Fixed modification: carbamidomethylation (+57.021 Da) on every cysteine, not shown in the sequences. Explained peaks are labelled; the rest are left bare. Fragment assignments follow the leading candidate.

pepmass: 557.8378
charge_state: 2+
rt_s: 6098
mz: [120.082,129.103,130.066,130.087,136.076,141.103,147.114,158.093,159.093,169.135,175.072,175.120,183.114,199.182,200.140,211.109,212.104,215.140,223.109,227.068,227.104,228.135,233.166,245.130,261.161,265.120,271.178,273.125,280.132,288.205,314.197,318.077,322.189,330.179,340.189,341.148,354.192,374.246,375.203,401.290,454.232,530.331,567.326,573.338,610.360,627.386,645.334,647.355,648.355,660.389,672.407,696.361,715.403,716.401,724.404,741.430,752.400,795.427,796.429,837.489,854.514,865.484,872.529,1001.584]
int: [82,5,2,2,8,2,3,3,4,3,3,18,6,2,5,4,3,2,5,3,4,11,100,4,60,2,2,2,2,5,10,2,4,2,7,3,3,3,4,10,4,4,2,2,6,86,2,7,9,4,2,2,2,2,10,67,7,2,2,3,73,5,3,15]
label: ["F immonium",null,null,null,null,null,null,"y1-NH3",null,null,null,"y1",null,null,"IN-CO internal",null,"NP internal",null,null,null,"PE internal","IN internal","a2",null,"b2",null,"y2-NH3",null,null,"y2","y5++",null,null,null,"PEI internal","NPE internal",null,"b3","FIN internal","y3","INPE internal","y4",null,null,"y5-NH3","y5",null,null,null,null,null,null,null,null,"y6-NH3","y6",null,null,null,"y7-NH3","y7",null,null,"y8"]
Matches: {"LFINPEIIR": "firm, 99%"}
Mods: none
Chemical formula: C53H87N13O13
Calculated mass: 1113.6546 Da
Error: +5.8 ppm
Bond coverage: 8 of 8
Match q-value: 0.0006
Protein's organism: Bombyx mori
Residues whose order the peaks leave open: none

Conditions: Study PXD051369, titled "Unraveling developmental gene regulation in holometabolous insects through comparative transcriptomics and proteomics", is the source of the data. Organism(s): Bombyx mori. Proteins were proteolysed with trypsin. Measured on Orbitrap Exploris 480 (HCD).